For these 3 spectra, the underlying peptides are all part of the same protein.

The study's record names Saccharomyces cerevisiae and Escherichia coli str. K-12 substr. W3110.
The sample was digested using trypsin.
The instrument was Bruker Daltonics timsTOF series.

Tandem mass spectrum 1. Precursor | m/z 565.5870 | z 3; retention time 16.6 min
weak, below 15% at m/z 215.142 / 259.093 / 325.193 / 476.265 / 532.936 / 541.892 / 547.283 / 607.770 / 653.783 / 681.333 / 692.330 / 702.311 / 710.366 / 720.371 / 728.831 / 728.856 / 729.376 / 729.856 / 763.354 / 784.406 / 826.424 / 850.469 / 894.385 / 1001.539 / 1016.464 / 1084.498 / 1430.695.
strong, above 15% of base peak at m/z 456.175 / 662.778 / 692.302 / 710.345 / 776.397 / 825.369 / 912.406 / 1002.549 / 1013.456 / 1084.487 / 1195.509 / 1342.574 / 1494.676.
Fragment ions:
mz,ion
547.283,y4
710.345,y5 +Y
825.369,y6 +D
912.406,y7 +S
1013.456,y8 +T
1084.487,y9 +A
1342.574,y11 +EE
692.330,y5-H2O
894.385,y7-H2O
1195.509,y10-H2O
662.778,y11-H2O 2+
259.093,internal-EE
Peptide call: (pyro)-QQIEEATSDYDREK, 99%

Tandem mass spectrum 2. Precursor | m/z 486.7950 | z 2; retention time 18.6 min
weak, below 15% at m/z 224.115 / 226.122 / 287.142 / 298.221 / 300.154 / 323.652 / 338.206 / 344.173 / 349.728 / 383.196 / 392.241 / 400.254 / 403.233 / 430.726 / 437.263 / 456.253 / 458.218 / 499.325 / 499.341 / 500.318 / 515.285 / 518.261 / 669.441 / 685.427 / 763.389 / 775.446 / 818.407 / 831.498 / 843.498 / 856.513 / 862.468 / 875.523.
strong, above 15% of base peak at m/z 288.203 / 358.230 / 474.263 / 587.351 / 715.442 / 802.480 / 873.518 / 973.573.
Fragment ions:
mz,ion
288.203,y2 +LR
403.233,y3 +D
474.263,y4 +A
587.351,y5 +L
715.442,y6 +K
358.230,y6 2+
802.480,y7 +S
873.518,y8 +A
437.263,y8 2+
499.325,b5
456.253,y4-H2O
300.154,internal-LAD
400.254,internal-ASKL
Peptide call: VASKLADLR, 99%

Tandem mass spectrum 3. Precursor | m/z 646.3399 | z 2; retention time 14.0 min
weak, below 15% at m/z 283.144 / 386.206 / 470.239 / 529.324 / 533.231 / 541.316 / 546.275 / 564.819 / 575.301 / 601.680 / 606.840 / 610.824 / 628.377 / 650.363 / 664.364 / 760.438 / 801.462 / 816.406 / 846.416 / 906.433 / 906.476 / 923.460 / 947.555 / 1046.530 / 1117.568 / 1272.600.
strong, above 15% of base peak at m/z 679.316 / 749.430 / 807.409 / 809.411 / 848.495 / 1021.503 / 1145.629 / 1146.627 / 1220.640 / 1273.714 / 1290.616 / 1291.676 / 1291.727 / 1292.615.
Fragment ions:
mz,ion
679.316,y6
807.409,y7 +K
906.476,y8 +V
1021.503,y9 +D
575.301,y10 2+ +K
1220.640,y11 +A
610.824,y11 2+
386.206,b4
760.438,b7 +VKF
1046.530,b10 +GND
1117.568,b11 +A
1291.676,prec
Peptide call: AAKDVKFGNDAR, 99%

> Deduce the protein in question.
Chaperonin GroEL (groEL, P0A6F7, Escherichia coli).

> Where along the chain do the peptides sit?
AAKDVKFGNDAR (2-13), QQIEEATSDYDREK (351-364), VASKLADLR (422-430).

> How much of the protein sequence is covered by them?
35 of its 548 residues (6%).